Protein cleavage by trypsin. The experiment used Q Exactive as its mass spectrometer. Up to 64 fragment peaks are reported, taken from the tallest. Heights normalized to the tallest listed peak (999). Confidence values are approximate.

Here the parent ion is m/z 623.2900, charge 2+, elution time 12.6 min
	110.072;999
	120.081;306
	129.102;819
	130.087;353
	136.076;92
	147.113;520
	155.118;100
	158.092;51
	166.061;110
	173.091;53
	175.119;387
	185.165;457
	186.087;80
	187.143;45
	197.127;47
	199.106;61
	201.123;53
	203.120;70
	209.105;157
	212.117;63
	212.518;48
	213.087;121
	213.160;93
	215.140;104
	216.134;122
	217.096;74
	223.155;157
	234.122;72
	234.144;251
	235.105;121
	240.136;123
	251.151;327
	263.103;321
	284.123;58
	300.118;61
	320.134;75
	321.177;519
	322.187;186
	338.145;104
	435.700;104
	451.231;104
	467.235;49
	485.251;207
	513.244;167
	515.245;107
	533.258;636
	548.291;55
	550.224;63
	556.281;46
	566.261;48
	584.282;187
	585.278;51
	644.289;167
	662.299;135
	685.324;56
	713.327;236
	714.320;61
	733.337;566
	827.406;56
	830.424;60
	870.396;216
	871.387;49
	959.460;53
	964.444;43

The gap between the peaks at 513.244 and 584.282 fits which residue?
The interval measures 71.038 and matches alanine (A), residue mass 71.037.

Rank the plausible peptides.
FDLHAEPDSSK (99%)

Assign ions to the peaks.
110.072	imm(H)
129.102	y1-H2O
533.258	y5
733.337	y7
147.113	y1
321.177	y3
130.087	y1-NH3
251.151	int LH
263.103	b2
120.081	imm(F)
234.144	y2
713.327	b6
870.396	y8
485.251	a4
584.282	b5
322.187	int LHA
513.244	b4
644.289	y6-H2O
209.105	int HA
223.155	int LH-CO
662.299	y6
216.134	y2-H2O
235.105	a2
213.087	int PD
515.245	y5-H2O
435.700	y8²⁺
451.231	int LHAE
338.145	int HAE
320.134	int HAE-H2O
300.118	int PDS

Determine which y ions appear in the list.
y1, y2, y3, y5, y6, y7 and y8.

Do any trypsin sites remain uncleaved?
No, none.

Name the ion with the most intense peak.
The ion observed at m/z 110.072 is imm(H). It represents the immonium ion of histidine.

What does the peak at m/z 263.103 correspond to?
Peak m/z 263.103 -> b2: the first 2 residues (FD), charge 1+.